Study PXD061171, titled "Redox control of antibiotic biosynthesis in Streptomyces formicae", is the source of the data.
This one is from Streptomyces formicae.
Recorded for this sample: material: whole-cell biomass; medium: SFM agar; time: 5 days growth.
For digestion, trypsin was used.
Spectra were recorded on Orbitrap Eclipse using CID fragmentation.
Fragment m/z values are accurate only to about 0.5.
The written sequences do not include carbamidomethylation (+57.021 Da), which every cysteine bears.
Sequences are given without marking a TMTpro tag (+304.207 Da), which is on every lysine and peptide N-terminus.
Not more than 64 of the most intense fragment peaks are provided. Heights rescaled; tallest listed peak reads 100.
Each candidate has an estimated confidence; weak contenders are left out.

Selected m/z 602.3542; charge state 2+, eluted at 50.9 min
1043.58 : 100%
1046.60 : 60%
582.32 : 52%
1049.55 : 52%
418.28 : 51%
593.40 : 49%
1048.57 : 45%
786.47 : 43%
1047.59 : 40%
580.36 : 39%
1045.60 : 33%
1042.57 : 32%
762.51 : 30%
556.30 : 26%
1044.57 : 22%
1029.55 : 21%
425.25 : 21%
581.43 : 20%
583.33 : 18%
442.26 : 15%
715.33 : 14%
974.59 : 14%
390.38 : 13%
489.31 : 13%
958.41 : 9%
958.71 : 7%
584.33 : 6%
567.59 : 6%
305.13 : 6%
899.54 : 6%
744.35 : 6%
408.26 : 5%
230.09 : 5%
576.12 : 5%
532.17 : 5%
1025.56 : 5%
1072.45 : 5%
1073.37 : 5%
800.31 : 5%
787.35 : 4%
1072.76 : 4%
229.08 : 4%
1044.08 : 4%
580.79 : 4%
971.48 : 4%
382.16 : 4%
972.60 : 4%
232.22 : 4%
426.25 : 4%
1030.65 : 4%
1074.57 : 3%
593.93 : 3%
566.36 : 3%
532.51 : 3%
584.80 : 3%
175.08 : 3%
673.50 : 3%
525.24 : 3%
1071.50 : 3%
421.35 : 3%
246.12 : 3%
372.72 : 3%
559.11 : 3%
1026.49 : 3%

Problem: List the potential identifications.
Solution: LADGTPVAR (very likely)

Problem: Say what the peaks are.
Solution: 418.28 [b1], 593.40 [p-18^2], 786.47 [y8], 762.51 [b5], 1029.55 [b8], 425.25 [y4-17], 442.26 [y4], 715.33 [y7], 390.38 [a1], 489.31 [b2], 958.41 [b7], 744.35 [b5-18], 787.35 [y8 isotope], 229.08 [y2-17], 426.25 [y4-17 isotope], 1030.65 [b8 isotope], 175.08 [y1], 525.24 [y5-18], 246.12 [y2]